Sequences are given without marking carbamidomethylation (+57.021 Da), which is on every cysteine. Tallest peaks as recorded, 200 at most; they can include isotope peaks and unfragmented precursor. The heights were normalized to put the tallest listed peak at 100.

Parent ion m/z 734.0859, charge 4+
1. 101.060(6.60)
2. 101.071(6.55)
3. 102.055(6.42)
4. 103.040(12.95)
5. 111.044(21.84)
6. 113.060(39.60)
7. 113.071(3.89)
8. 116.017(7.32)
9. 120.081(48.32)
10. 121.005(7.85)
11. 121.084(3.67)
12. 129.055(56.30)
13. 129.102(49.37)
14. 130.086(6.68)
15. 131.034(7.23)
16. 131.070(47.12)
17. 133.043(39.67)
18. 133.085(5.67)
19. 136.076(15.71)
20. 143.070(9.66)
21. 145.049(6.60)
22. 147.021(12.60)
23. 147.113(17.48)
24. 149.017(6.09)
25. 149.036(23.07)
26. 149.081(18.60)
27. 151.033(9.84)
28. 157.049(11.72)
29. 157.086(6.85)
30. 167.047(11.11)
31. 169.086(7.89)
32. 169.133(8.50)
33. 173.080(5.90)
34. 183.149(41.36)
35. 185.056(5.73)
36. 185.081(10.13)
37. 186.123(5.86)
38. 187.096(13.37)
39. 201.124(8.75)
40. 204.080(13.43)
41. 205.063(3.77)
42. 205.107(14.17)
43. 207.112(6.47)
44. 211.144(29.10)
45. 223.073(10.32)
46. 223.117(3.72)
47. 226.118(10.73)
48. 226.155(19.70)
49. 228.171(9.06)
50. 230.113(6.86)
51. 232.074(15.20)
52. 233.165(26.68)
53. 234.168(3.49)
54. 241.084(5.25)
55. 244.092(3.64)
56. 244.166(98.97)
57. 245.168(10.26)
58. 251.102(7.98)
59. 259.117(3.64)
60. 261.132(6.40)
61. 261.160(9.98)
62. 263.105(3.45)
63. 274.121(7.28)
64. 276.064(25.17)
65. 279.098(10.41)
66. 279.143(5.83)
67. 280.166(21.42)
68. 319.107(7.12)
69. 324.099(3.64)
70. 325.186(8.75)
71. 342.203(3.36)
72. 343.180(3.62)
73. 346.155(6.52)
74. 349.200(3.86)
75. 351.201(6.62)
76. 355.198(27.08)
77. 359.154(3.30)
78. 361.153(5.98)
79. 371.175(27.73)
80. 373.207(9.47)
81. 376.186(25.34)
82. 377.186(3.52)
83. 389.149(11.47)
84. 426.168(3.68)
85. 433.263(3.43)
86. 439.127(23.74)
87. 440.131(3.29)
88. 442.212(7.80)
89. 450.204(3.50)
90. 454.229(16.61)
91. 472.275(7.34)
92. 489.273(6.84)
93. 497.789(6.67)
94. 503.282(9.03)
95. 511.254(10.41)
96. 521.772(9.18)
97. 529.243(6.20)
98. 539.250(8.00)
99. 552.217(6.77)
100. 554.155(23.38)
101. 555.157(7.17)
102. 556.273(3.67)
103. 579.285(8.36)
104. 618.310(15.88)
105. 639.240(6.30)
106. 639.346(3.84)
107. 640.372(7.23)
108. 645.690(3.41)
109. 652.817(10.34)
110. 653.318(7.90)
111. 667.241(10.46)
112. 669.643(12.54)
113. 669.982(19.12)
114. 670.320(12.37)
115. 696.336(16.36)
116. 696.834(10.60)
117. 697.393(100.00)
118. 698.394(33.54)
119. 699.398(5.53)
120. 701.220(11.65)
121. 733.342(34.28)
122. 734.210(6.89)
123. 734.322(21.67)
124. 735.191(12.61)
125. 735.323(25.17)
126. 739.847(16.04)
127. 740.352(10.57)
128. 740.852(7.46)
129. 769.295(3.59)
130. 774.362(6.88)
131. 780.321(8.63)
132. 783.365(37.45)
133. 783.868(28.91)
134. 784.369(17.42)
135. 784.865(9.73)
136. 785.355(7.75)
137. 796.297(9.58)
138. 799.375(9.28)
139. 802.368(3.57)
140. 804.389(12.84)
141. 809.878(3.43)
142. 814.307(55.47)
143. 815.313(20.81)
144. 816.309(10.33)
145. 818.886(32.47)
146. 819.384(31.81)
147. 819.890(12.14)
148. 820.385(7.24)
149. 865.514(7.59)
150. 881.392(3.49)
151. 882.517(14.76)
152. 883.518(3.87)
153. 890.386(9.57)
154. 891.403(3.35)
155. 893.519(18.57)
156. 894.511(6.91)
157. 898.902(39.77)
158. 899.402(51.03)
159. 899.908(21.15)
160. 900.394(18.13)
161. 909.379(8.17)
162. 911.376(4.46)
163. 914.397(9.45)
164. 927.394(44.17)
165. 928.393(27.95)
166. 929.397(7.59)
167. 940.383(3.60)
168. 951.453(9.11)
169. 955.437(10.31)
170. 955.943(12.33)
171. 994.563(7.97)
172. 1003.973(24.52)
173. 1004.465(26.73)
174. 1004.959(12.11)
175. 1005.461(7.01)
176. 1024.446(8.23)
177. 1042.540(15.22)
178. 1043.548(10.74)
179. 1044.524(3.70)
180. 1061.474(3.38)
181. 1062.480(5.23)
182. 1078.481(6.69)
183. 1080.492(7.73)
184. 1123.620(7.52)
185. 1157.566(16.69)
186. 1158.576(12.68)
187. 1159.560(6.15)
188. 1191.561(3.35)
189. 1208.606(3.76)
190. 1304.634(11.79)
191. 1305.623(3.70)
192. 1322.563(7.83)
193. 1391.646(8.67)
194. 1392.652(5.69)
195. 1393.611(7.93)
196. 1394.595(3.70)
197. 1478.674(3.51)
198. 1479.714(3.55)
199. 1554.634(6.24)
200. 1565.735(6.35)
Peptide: LFDYCDIPLCASSSFDCGKPQVEPK
Match confidence: 99%
Modified residues: only the fixed ones; Elemental formula: C128H193N31O42S3; Monoisotopic mass: 2932.3082 Da; Share of listed intensity explained: 63%; From protein: Apolipoprotein(a) (LPA, P08519); Observed mass: 2932.314 Da; Residues whose order the peaks leave open: L1-F2, C5-D6, G18-K19, P20-Q21
Matched peaks: immonium Q = 101.071, immonium E = 102.055, immonium F = 120.081, immonium F isotope = 121.084, y_1-18 = 129.102, y_1-17 = 130.086, immonium C(cam) = 133.043, immonium Y = 136.076, y_1 = 147.113, int IP-28 = 183.149, int GK = 186.123, int CA-28 = 204.080, int IP = 211.144, int PQ = 226.118, y_2-18 = 226.155, int CA = 232.074, a_2 = 233.165, a_2 isotope = 234.168, y_2 = 244.166, y_2 isotope = 245.168, int DY-28 = 251.102, b_2 = 261.160, int FD = 263.105, int LC = 274.121, int CD = 276.064, int DY = 279.098, int CAS = 319.107, int YC = 324.099, int PQV = 325.186, int CGK = 346.155, y_6^2 = 349.200, y_3-18 = 355.198, int PLC = 371.175, y_3 = 373.207, b_3 = 376.186, b_3 isotope = 377.186, int CDI = 389.149, int FDY = 426.168, int DYC = 439.127, int DYC isotope = 440.131, int PLCA = 442.212, int PQVE = 454.229, y_4 = 472.275, a_4 = 511.254, y_9^2 = 521.772, int PLCAS = 529.243, b_4 = 539.250, int DYCD = 554.155, int DYCD isotope = 555.157, y_10^2 = 579.285, y_11^2 = 652.817, y_11^2 isotope = 653.318, y_18^3 = 669.643, y_18^3 isotope = 669.982, y_18^3 2nd isotope = 670.320, y_12^2 = 696.336, y_12^2 isotope = 696.834, y_6 = 697.393, y_6 isotope = 698.394, y_6 2nd isotope = 699.398, y_13^2 = 739.847, y_13^2 isotope = 740.352, y_13^2 2nd isotope = 740.852, y_14-18^2 = 774.362, y_14^2 = 783.365, y_14^2 isotope = 783.868, y_14^2 2nd isotope = 784.369, y_14^2 3rd isotope = 784.865, b_6-18 = 796.297, y_15-18^2 = 809.878, b_6 = 814.307, b_6 isotope = 815.313, y_15^2 = 818.886, y_15^2 isotope = 819.384, y_15^2 2nd isotope = 819.890, y_15^2 3rd isotope = 820.385, y_8 = 882.517, y_8 isotope = 883.518, y_16-17^2 = 890.386, y_16^2 = 898.902, a_7 = 899.402, b_7-18 = 909.379, b_7 = 927.394, b_7 isotope = 928.393, b_7 2nd isotope = 929.397, y_17^2 = 955.437, y_17^2 isotope = 955.943, y_18^2 = 1003.973, b_8 = 1024.446, y_9 = 1042.540, y_9 isotope = 1043.548, y_10 = 1157.566, y_10 isotope = 1158.576, y_11 = 1304.634, y_12 = 1391.646, y_12 isotope = 1392.652, y_13 = 1478.674, y_14 = 1565.735

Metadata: Sample source (organism): Homo sapiens. Sample details: material: high density lipoprotein (HDL) particles; clinical group: healthy control; fraction: SCX salt step 500 mM; method: 2D SCX/RP LC-MS/MS, Q Exactive. Protease used: trypsin. The fragmentation method was HCD.